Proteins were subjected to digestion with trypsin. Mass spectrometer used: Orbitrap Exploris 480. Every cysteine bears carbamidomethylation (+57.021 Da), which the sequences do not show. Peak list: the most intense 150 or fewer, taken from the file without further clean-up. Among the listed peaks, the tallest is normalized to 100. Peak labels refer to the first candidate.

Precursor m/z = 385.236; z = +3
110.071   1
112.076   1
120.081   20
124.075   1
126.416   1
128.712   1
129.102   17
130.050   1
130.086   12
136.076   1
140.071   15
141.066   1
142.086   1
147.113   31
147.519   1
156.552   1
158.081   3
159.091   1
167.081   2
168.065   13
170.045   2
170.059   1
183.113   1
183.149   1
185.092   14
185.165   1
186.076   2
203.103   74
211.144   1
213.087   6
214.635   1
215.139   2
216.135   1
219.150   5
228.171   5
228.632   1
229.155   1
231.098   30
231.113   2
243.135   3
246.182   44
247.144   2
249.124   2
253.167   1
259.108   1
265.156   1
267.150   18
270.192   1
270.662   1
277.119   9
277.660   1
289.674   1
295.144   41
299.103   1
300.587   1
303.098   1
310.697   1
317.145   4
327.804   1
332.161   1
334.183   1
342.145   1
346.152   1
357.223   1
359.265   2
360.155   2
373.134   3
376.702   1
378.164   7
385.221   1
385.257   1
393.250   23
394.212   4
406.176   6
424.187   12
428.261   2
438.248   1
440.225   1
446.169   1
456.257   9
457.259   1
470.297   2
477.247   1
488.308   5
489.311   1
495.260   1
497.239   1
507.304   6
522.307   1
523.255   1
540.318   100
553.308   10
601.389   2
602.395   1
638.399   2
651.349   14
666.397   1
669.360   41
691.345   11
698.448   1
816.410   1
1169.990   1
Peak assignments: 147.113 [y1 +K] | 246.182 [y2 +V] | 359.265 [y3 +L] | 488.308 [y4 +E] | 601.389 [y5 +L] | 698.448 [y6 +P] | 270.192 [b2 +LR] | 456.257 [b4 +GE] | 228.632 [b4^2] | 553.308 [b5 +P] | 666.397 [b6 +L] | 129.102 [y1-18] | 130.086 [y1-17] | 228.171 [y2-18] | 229.155 [y2-17] | 470.297 [y4-18] | 253.167 [b2-17] | 438.248 [b4-18] | 428.261 [a4] | 638.399 [a6] | 457.259 [b4 isotope] | 489.311 [y4 isotope] | 602.395 [y5 isotope]
Possible sequences:
  LRGEPLELVK | almost certain
Formula: C52H92N14O15
Explained intensity: 22%
Backbone bonds with an ion: 7 of 9
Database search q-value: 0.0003
Neutral mass: 1152.686 Da